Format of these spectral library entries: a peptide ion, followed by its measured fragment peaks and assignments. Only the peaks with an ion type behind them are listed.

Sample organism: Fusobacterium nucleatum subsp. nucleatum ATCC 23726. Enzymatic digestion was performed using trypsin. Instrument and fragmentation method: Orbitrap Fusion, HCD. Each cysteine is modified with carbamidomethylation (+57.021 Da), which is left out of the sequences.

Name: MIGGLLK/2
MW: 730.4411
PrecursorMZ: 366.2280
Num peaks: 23
84.0808 14 immonium K-NH3
86.0965 92 immonium L/I
101.1074 1 immonium K
104.0529 77 immonium M
115.0504 1 GG internal
129.1024 36 y1-H2O
130.0864 27 y1-NH3
143.1180 10 IG-CO internal
147.1129 47 y1
171.1130 9 IG internal
199.1807 6 LL-CO internal
217.1371 99 a2
227.1758 2 LL internal
228.1345 100 IGG internal
242.1866 8 y2-H2O
243.1705 3 y2-NH3
245.1320 3 b2
260.1972 42 y2
341.2186 15 IGGL internal
373.2812 4 y3
430.3028 4 y4
487.3241 27 y5
600.4081 7 y6
Est. probability: 99%

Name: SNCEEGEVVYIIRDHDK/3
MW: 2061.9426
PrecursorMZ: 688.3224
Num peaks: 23
185.0561 24 b2-NH3
202.0827 46 b2
262.1405 63 y2
286.1406 27 GEV internal
298.1042 15 EEG-H2O internal
316.1146 26 EEG internal
362.1139 13 b3
399.1995 22 y3
419.1242 15 CEE internal
530.2853 15 y8++
579.8187 16 y9++
629.3517 13 y10++
670.3290 23 y5
722.3852 27 y12++
783.4131 36 y6
786.9059 19 y13++
851.4280 12 y14++
896.4966 43 y7
931.4516 19 y15++
1041.5492 16 y8-H2O
1059.5601 100 y8
1158.6276 56 y9
1257.6973 19 y10
Est. probability: 99%